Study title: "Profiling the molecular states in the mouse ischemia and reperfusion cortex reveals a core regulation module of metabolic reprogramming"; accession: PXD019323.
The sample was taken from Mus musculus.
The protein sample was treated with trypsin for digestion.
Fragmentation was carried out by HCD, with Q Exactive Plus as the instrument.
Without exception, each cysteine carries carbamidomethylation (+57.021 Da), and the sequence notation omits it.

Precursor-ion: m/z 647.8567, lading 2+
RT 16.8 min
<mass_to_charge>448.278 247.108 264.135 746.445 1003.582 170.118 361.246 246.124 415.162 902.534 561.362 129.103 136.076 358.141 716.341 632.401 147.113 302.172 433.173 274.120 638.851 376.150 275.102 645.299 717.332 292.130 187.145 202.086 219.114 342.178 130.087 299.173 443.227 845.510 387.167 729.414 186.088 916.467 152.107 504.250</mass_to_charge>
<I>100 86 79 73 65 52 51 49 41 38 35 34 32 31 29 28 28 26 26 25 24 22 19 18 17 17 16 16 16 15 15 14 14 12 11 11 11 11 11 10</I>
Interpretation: QYTGVNAISK(hib)K
How sure: probable
Formula: C57H95N15O19
Intensity explained: 69%
Bonds covered: 9 of 10
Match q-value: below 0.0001
Protein: Actin-related protein 3 (Actr3, Q99JY9)
Protein positions: 255-265
Measured neutral mass: 1293.699 Da
Stretches of unproven order: Q1-Y2
Annotated peaks: 129.103 y1-H2O, 130.087 y1-NH3, 136.076 imm. Y, 147.113 y1, 186.088 internal NA, 264.135 a2, 274.120 b2-H2O, 275.102 b2-NH3, 292.130 b2, 299.173 internal NAI, 302.172 internal SK(hib), 342.178 internal GVNA, 361.246 y2, 376.150 b3-NH3, 433.173 b4-NH3, 448.278 y3, 561.362 y4, 632.401 y5, 638.851 parent-H2O 2+, 645.299 b6-H2O, 716.341 b7-H2O, 729.414 y6-NH3, 746.445 y6, 845.510 y7, 902.534 y8, 1003.582 y9